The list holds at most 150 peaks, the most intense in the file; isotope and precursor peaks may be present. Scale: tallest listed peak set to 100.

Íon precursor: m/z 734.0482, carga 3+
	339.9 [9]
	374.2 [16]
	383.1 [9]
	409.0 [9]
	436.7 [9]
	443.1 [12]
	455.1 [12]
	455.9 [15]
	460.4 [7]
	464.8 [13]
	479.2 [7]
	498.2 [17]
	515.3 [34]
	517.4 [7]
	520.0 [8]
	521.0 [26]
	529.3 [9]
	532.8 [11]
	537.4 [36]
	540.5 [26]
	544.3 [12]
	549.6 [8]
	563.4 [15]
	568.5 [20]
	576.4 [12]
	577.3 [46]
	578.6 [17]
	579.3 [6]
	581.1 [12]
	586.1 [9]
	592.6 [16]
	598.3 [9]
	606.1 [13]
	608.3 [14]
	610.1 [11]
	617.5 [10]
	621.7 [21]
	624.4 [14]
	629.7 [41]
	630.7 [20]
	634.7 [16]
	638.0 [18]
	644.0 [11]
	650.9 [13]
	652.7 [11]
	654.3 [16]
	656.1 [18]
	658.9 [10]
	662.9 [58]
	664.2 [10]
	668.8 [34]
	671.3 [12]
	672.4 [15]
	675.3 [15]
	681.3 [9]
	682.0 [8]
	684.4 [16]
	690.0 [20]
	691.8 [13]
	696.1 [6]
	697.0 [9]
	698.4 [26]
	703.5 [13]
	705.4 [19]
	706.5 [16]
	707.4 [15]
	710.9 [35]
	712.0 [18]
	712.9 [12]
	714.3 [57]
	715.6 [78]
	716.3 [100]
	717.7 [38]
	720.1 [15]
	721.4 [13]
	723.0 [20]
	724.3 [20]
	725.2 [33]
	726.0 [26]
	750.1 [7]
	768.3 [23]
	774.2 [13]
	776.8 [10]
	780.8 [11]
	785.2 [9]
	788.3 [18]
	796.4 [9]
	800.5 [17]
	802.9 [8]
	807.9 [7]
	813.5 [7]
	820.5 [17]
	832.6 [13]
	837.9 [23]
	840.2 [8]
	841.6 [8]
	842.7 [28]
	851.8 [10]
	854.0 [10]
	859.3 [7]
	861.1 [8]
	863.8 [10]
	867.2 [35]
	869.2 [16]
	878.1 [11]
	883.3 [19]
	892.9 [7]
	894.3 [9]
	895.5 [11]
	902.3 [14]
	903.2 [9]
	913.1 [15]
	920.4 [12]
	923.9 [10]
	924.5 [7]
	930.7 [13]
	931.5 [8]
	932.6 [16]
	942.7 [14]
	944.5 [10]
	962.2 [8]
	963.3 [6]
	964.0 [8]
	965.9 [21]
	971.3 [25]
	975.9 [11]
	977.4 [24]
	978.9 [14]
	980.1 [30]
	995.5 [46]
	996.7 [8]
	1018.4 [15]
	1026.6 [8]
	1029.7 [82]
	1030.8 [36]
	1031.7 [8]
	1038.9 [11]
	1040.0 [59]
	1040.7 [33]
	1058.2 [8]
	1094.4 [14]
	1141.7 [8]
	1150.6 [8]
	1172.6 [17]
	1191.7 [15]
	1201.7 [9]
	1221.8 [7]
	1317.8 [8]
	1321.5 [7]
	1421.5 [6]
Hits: {"HGSDEAMGSVSIPLIELFAVK": "90%"}
Mods: none
Precursor error: -0.8 ppm
Matched intensity: 12%
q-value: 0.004
Taxon: Ceratopteris richardii
Neutral mass: 2199.123 Da
Order not shown by the fragments: H1-E5, A6-G8, S9-V10, S11-I12, L14-E16, A19-K21
Fragment assignments: y9²⁺ (515.3), y5 (577.3), b6-H2O (579.3), b8 (785.2), y16²⁺ (837.9), b17²⁺ (869.2), y8 (932.6), b18²⁺ (942.7), b10 (971.3), y9 (1029.7), y9+i (1030.8)

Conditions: The sample material stems from Ceratopteris richardii. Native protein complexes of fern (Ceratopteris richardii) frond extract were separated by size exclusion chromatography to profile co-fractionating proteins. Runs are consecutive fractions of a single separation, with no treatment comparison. The sample: run type: fraction series; material: frond extract; extract: native extract, size exclusion chromatography. Proteolytic enzyme: trypsin. The mass spectrometer used for acquisition was Orbitrap Fusion. MS2 resolution: low (0.5 m/z tolerance).